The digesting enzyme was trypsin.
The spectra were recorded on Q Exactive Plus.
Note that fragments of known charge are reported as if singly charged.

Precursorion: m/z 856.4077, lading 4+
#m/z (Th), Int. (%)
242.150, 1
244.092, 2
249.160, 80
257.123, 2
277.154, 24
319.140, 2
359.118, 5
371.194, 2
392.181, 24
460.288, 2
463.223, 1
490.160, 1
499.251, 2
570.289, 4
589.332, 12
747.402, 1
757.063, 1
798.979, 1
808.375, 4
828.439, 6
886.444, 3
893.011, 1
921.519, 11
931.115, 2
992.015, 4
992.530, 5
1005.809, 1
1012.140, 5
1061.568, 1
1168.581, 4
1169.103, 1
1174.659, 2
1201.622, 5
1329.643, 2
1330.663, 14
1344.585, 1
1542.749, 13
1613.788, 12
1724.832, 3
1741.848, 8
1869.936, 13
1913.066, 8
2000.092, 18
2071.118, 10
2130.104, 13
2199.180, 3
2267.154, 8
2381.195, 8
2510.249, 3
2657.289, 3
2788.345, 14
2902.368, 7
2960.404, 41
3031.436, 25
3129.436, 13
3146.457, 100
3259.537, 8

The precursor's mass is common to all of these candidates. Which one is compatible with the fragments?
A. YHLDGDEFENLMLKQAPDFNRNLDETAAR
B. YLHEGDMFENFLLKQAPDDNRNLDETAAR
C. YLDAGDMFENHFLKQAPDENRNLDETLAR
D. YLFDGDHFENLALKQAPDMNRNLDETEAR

YLDAGDMFENHFLKQAPDENRNLDETLAR (C). Matched ions (b and y): 1 for A, 3 for B, 23 for C and 3 for D.

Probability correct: 99%
Peak annotations: 244.092 int(EN), 249.160 a2, 277.154 b2, 359.118 int(DEN), 392.181 b3, 460.288 y4, 463.223 b4, 589.332 y5, 886.444 y22³⁺, 992.015 y17²⁺, 1201.622 y10, 1330.663 y11, 1542.749 y13, 1613.788 y14, 1724.832 y15-NH3, 1741.848 y15, 1869.936 y16, 2130.104 y18, 2267.154 y19, 2381.195 y20, 2510.249 y21, 2657.289 y22, 2788.345 y23, 2960.404 y25, 3031.436 y26, 3129.436 y27-NH3, 3146.457 y27, 3259.537 y28